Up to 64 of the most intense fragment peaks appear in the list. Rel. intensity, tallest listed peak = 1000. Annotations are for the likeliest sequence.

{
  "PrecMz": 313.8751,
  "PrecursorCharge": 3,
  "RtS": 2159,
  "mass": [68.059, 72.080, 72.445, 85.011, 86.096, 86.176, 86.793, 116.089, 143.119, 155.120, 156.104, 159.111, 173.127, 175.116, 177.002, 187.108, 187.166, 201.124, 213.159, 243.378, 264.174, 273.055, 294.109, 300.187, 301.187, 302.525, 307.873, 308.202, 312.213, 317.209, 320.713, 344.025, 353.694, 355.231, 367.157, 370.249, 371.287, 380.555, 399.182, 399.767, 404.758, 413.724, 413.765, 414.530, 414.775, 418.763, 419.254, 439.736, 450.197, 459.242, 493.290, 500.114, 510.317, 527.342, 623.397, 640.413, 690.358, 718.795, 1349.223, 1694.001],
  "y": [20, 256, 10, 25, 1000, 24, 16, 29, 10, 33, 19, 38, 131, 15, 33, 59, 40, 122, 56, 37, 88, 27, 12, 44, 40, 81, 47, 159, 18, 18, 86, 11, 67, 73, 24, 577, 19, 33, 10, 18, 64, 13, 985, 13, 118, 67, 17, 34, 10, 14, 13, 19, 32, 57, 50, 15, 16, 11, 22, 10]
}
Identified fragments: 175.116 y1 | 527.342 y4 | 264.174 y4^2 | 640.413 y5 | 320.713 y5^2 | 370.249 y6^2 | 413.765 y7^2 | 201.124 b2 | 300.187 b3 | 510.317 y4-17 | 623.397 y5-17 | 404.758 y7-18^2 | 173.127 a2 | 307.873 precursor-18^3 | 308.202 precursor-17^3 | 159.111 internal-SV-28 | 187.108 internal-SV | 213.159 internal-VI | 72.080 immonium V | 86.096 immonium L/I
Shortlist:
1. LSVIPVRR (confident, 99%)
Calculated monoisotopic mass: 938.6025 Da
Mass error: +1.0 ppm
Intensity explained: 78%
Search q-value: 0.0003
Precursor neutral mass: 938.603 Da

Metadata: In terms of species, the sample is from Morus alba. Recorded for this sample: material: suspension culture cells; extract: total protein, phenol extraction, tryptic digest; treatment: control (unelicited); time: 72 h. Proteins were digested with trypsin. The mass spectrometer used was 6550 iFunnel Q-TOF LC/MS, with CID as the fragmentation method.